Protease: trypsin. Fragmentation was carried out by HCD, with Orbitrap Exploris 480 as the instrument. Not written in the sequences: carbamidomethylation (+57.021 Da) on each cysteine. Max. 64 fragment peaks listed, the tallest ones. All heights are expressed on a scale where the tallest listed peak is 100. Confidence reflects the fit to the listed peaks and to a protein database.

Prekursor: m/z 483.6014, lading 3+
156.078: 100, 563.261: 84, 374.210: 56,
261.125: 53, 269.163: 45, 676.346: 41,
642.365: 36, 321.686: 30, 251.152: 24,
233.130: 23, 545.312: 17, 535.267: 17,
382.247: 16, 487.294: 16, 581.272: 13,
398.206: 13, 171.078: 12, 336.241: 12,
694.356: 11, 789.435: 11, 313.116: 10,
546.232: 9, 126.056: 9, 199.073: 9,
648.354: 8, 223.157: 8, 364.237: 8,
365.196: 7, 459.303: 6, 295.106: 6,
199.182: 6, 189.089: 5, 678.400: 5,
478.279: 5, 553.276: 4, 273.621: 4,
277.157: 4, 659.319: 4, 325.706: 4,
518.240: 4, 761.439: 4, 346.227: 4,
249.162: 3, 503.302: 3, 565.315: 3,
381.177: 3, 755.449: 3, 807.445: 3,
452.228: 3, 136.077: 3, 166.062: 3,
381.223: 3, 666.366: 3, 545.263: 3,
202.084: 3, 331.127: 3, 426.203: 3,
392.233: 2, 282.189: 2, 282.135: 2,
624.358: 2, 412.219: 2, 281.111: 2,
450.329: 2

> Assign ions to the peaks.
{"y1": 156.078, "y2": 269.163, "y3": 382.247, "y4": 545.312, "y5": 642.365, "y5^2": 321.686, "y6": 755.449, "y8^2": 503.302, "b3": 331.127, "b5": 581.272, "b6": 694.356, "b7": 807.445, "y2-H2O": 251.152, "y3-H2O": 364.237, "b2-H2O": 199.073, "b3-H2O": 313.116, "b4-H2O": 426.203, "b5-H2O": 563.261, "b5-H2O^2": 282.135, "b6-H2O": 676.346, "b7-H2O": 789.435, "a2": 189.089, "a5": 553.276, "a6": 666.366, "internal SN": 202.084, "internal PY-CO": 233.130, "internal YI-CO": 249.162, "internal PY": 261.125, "internal YI": 277.157, "internal NIH": 365.196, "internal IPY": 374.210, "internal SNIH": 452.228, "internal NIHL": 478.279, "internal LIPY": 487.294, "immonium Y": 136.077}

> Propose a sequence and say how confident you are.
ESNIHLIPYIIH (confidence 99%)

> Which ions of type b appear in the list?
b3, b5, b6 and b7.

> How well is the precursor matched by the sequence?
0.0 ppm, based on a calculated m/z of 483.6014.

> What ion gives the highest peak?
m/z 156.078 is identified as y1, representing the last residue (H), charge 1+.